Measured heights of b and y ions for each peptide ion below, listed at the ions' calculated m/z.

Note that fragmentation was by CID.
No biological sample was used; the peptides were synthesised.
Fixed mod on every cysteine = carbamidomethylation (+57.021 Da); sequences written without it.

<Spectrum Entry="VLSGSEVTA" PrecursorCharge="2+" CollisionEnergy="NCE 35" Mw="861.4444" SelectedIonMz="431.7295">
<productMz>191.1026 213.1598 290.1711 300.1918 419.2137 444.2453 506.2457 563.2672 573.2878 650.2991 672.3563 763.3832 773.4039</productMz>
<int>689 111 134 32 214 66 51 62 142 118 844 8 999</int>
<ion>"y2" "b2" "y3" "b3" "y4" "b5" "y5" "y6" "b6" "y7" "b7" "y8" "b8"</ion>
</Spectrum>

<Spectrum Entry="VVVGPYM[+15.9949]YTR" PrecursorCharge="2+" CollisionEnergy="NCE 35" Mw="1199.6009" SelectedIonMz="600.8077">
<productMz>175.1190 199.1441 276.1666 298.2125 355.2340 375.1680 423.6944 439.2299 452.2051 452.2867 501.7393 551.2735 586.2654 615.3501 749.3287 762.3855 846.3815 903.4029 925.4488 1002.4713 1026.4965 1101.5398</productMz>
<int>2 70 5 56 31 1 78 11 90 90 999 32 8 2 5 8 142 373 4 145 7 2</int>
<ion>"y1" "b2" "y2" "b3" "b4" "y5^2" "y6^2" "y3" "y7^2" "b5" "y8^2" "y9^2" "y4" "b6" "y5" "b7" "y6" "y7" "b8" "y8" "b9" "y9"</ion>
</Spectrum>

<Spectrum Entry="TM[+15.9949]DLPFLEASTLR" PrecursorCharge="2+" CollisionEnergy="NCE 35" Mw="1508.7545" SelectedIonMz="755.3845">
<productMz>249.0903 288.2030 364.1173 389.2507 395.2269 476.2827 477.2014 517.2875 547.3198 574.2542 676.3624 704.8607 721.3225 789.4465 834.4066 936.5149 963.4492 1033.5676 1034.4863 1121.5183 1146.6517 1222.5660 1261.6787 1335.6500</productMz>
<int>32 10 184 25 4 59 274 10 86 14 111 11 28 59 48 28 35 999 409 19 48 7 133 16</int>
<ion>"b2" "y2" "b3" "y3" "y7^2" "y4" "b4" "y9^2" "y5" "b5" "y6" "y12^2" "b6" "y7" "b7" "y8" "b8" "y9" "b9" "b10" "y10" "b11" "y11" "b12"</ion>
</Spectrum>

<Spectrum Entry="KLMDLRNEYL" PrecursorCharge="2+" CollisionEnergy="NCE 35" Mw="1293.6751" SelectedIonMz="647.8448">
<productMz>242.1863 295.1652 301.1725 373.2268 379.2231 404.2216 436.2446 461.7351 488.2537 500.7658 538.2507 582.2975 583.7974 601.3378 694.3519 757.4389 807.4359 871.4818 922.4629 1000.5244 1053.5034 1163.5878 1166.5874</productMz>
<int>46 86 28 30 8 6 26 60 448 288 16 999 80 93 140 50 824 40 347 125 574 23 454</int>
<ion>"b2" "y2" "b5^2" "b3" "b6^2" "y6^2" "b7^2" "y7^2" "b4" "b8^2" "y4" "b9^2" "y9^2" "b5" "y5" "b6" "y6" "b7" "y7" "b8" "y8" "b9" "y9"</ion>
</Spectrum>

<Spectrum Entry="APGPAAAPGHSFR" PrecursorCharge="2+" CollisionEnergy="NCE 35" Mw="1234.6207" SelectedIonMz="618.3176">
<productMz>175.1190 226.1186 322.1874 323.1714 350.6799 386.1985 394.2085 409.2194 414.2116 421.7170 457.2356 457.7276 465.2456 505.7620 531.2618 534.2727 536.2827 546.2783 582.7991 603.2997 633.3355 690.3569 700.3525 771.3896 827.4158 842.4268 913.4639 914.4479 1010.5167 1061.5164 1067.5381 1164.5908</productMz>
<int>3 21 23 91 39 8 120 57 1 32 28 2 191 426 2 919 264 23 673 31 3 9 999 441 37 216 55 46 102 24 184 2</int>
<ion>"y1" "b3" "y2" "b4" "y6^2" "y7^2" "b5" "y3" "b10^2" "y8^2" "y9^2" "b11^2" "b6" "y10^2" "b12^2" "y11^2" "b7" "y4" "y12^2" "y5" "b8" "b9" "y6" "y7" "b10" "y8" "y9" "b11" "y10" "b12" "y11" "y12"</ion>
</Spectrum>

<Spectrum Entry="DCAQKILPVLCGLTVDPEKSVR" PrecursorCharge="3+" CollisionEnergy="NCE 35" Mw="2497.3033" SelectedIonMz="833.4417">
<productMz>245.1608 274.1874 276.0649 302.1314 347.1020 358.2085 358.6734 361.2194 415.2155 415.7220 463.7419 465.2562 475.1606 489.3144 513.2761 515.7800 569.8181 572.3220 600.8328 603.2555 618.3569 649.8334 678.3441 680.8481 715.4097 716.3396 734.8862 737.3901 785.4100 786.9243 829.4236 835.4507 891.9927 892.4577 926.4764 929.5051 940.9841 948.5348 1005.5054 1012.5823 1025.5448 1030.5527 1069.5529 1076.6116 1112.1301 1113.0688 1138.6289 1143.6368 1162.6030 1192.1454 1200.6583 1298.6595 1355.6810 1360.6890 1468.7650 1473.7729 1569.8127 1572.8414 1668.8811 1669.8942 1782.9783 1783.9081</productMz>
<int>1 10 33 1 36 158 158 32 7 17 16 32 56 129 39 53 39 40 72 36 35 17 59 129 999 492 20 113 53 17 1 46 410 410 15 220 8 473 17 343 119 321 27 74 80 60 107 42 39 1 128 26 31 63 16 15 4 3 7 16 3 32</int>
<ion>"y4^2" "y2" "b2" "b5^2" "b3" "y6^2" "b6^2" "y3" "b7^2" "y7^2" "b8^2" "y8^2" "b4" "y4" "b9^2" "y9^2" "b10^2" "y10^2" "y11^2" "b5" "y5" "b11^2" "b12^2" "y12^2" "y6" "b6" "b13^2" "y13^2" "b14^2" "y14^2" "b7" "y15^2" "y16^2" "b16^2" "b8" "y8" "b17^2" "y17^2" "b18^2" "y18^2" "b9" "y9" "b19^2" "y19^2" "y20^2" "b20^2" "b10" "y10" "b21^2" "y21^2" "y11" "b11" "b12" "y12" "b13" "y13" "b14" "y14" "b15" "y15" "y16" "b16"</ion>
</Spectrum>